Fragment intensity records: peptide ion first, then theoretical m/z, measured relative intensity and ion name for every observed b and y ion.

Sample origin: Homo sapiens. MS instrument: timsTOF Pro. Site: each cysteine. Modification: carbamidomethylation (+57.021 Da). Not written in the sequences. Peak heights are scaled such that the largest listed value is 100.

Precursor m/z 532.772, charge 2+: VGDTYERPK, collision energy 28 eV
[400.27,41] [y3]
[529.31,100] [y4]
[665.28,62] [b6]
[692.37,10] [y5]
[793.42,34] [y6]
[821.38,33] [b7]
[908.45,38] [y7]
[965.47,58] [y8]

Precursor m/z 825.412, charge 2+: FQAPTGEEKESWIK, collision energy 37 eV
[276.13,44] [b2]
[446.28,100] [y3]
[533.31,77] [y4]
[1303.65,30] [y11]
[1374.69,27] [y12]

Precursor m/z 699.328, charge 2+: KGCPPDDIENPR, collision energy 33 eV
[346.15,100] [b3]
[386.21,34] [y3]
[540.26,19] [b5]
[770.31,13] [b7]
[858.40,75] [y7]
[955.45,70] [y8]
[1052.50,42] [y9]
[1269.55,96] [y11]